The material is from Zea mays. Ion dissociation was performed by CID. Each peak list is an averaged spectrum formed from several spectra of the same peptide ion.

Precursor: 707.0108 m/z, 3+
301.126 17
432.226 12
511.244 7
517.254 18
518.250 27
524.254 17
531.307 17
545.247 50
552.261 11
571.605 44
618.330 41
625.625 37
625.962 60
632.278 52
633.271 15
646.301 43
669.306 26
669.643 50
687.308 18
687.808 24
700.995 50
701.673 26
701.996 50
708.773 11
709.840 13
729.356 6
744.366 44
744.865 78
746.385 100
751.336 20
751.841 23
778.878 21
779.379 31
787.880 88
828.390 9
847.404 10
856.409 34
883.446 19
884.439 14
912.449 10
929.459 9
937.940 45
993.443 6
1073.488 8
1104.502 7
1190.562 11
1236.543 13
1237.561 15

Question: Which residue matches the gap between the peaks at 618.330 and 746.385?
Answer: Observed 128.055, residue mass 128.059, matched to glutamine (Q).

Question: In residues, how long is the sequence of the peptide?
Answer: Number of residues: 18.

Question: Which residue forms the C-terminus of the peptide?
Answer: Residue: arginine (R).

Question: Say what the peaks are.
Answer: y3+ 432.226, y4+ 531.307, y5+ 618.330, y6+ 746.385, y7+ 883.446, y9++ 552.261, y10+ 1190.562, y11++ 646.301, y13++ 744.366, y14++ 787.880, y15++ 856.409, y16++ 937.940, y16+++ 625.625, y17+++ 669.306, b4+ 545.247, b5+ 632.278, b7+ 828.390, b8+ 929.459, b10+ 1073.488, b11+ 1236.543, b12++ 687.308, b13++ 751.336, y14-H2O++ 778.878, y14-NH3++ 779.379, y15-H2O++ 847.404, a4+ 517.254, precursor-H2O+++ 700.995, internal YH 301.126, y16+++ 13C 625.962, b5+ 13C 633.271, y17+++ 13C 669.643, b12++ 13C 687.808, y13++ 13C 744.865, b13++ 13C 751.841, y7+ 13C 884.439, b11+ 13C 1237.561

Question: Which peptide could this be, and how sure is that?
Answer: LMYHSPVTSGYHQSVWAR
Posterior probability: 99%